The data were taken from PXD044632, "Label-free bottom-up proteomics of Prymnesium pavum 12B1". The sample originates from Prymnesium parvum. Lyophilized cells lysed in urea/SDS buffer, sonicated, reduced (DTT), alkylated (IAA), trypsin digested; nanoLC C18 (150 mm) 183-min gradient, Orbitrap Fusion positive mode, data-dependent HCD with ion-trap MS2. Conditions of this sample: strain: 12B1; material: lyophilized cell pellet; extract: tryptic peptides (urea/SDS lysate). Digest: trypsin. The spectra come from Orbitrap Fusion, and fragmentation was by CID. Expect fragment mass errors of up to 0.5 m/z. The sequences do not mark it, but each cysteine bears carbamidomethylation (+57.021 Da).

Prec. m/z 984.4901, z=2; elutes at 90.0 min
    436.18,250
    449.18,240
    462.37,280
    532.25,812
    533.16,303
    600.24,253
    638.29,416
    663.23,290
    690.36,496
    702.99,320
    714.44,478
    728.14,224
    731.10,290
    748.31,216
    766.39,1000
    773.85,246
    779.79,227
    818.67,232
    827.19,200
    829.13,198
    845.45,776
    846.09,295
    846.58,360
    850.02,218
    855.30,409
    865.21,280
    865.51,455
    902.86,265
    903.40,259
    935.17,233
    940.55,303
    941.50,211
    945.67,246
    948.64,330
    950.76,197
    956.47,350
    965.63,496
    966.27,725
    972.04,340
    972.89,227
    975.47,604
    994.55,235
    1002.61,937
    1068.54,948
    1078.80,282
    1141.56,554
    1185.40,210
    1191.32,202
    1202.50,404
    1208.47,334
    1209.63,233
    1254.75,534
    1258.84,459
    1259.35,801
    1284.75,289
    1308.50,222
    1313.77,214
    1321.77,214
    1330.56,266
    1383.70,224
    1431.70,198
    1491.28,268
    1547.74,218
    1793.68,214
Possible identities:
1. LSQQQELFEVQTTNFR	99%
Elemental formula: C86H134N24O29 | Calculated monoisotopic mass: 1966.9749 Da | Precursor mass error: -4.7 ppm | Backbone bonds with an ion: 9 of 15 | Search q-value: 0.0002 | Source protein: Uncharacterized protein (AB1Y20_001598, A0AB34K876) | Taxon: Prymnesium parvum | Order not shown by the fragments: L1-Q5, N14-R16
Peak assignments: 436.18 is y3, 638.29 is y5, 714.44 is b6, 748.31 is y6-H2O, 766.39 is y6, 865.51 is y7, 956.47 is b8-H2O, 975.47 is prec-H2O^2, 994.55 is y8, 1141.56 is y9, 1202.50 is b10, 1254.75 is y10, 1330.56 is b11, 1383.70 is y11, 1431.70 is b12